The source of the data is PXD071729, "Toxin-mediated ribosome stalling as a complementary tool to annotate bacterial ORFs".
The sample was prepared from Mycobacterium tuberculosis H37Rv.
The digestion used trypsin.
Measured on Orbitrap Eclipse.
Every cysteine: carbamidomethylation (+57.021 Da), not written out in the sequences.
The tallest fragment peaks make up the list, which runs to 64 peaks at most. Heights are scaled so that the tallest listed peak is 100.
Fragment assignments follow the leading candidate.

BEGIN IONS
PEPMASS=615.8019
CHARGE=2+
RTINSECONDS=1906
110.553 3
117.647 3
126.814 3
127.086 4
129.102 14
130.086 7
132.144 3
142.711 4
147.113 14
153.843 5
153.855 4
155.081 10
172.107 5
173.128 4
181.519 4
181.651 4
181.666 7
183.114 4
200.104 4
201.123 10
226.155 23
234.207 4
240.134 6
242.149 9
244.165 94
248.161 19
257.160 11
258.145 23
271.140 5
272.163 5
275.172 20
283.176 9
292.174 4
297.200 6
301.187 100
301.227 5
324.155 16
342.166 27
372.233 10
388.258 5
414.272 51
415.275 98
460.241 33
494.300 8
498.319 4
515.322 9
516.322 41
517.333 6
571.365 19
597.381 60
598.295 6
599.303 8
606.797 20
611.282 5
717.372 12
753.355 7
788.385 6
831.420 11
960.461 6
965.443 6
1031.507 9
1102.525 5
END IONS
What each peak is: 147.113 y1 +K, 248.161 y2 +T, 460.241 y4 +PD, 717.372 y7 +GSL, 831.420 y8 +N, 960.461 y9 +E, 1031.507 y10 +A, 1102.525 y11 +A, 200.104 b2 +QA, 271.140 b3 +A, 129.102 y1-H2O, 130.086 y1-NH3, 753.355 b8-H2O, 965.443 b10-H2O, 172.107 a2, 606.797 p-H2O^2+
Top candidate: QAAENGSLPDTK
Probability correct: 0.99
Modified residues: none; Calculated mass: 1229.5888 Da; Precursor error: +0.4 ppm; Share of listed intensity explained: 19%; Bond coverage: 8 of 11; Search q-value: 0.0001; Protein: Possible 4-carboxymuconolactone decarboxylase (CMD) (Rv0771, I6Y4S7); Protein positions: 118-129; Taxon: Mycobacterium tuberculosis; Precursor neutral mass: 1229.589 Da; Order taken from the database: G6-L8, P9-D10